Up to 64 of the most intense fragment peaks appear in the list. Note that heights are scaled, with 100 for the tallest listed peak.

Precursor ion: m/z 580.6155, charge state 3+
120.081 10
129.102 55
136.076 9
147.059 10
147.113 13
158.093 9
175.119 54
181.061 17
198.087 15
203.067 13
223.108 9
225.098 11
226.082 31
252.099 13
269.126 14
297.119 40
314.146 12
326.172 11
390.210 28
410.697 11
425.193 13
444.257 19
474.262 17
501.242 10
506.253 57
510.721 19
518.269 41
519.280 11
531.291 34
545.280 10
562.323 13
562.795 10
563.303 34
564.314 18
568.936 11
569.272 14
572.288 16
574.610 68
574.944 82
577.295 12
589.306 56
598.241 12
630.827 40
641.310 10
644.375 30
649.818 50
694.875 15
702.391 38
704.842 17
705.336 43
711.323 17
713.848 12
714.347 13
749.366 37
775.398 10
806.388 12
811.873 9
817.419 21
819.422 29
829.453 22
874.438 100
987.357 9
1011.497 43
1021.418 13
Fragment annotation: 158.093 (y1-NH3), 175.119 (y1), 225.098 (b2-H2O), 226.082 (b2-NH3), 297.119 (b3-NH3), 314.146 (b3), 390.210 (y3), 501.242 (y4-NH3), 506.253 (y9++), 510.721 (b9-H2O++), 518.269 (y4), 562.795 (y10++), 574.610 (prec-H2O+++), 574.944 (prec-NH3+++), 589.306 (y5), 598.241 (b5-H2O), 641.310 (y11-NH3++), 649.818 (y11++), 702.391 (y6), 704.842 (y12-H2O++), 705.336 (y12-NH3++), 711.323 (b6-H2O), 713.848 (y12++), 714.347 (y12++ M+1), 749.366 (y13++), 806.388 (y14++), 817.419 (y7), 874.438 (y8), 1011.497 (y9), 1021.418 (b9-NH3)
ID: QNAQC(pam)LHGDIAQSQR (high, 90%)
Mods: propionamide on C5 | Formula: C69H114N26O25S | Calculated monoisotopic mass: 1738.8169 Da | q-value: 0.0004 | Protein: ATP-dependent RNA helicase DDX50 (DDX50, Q9BQ39) | Organism: Homo sapiens | Observed mass: 1738.825 Da | Stretches of unproven order: S13-Q14

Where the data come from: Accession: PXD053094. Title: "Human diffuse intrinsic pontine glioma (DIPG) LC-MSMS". Sample origin: Homo sapiens. Conditions of this sample: material: anti-Flag immunoprecipitate from whole-cell lysate; extract: Flag affinity pull-down, SDS-PAGE gel bands. The proteins had been digested by trypsin. Fragment spectra were generated by HCD and measured on Q Exactive HF.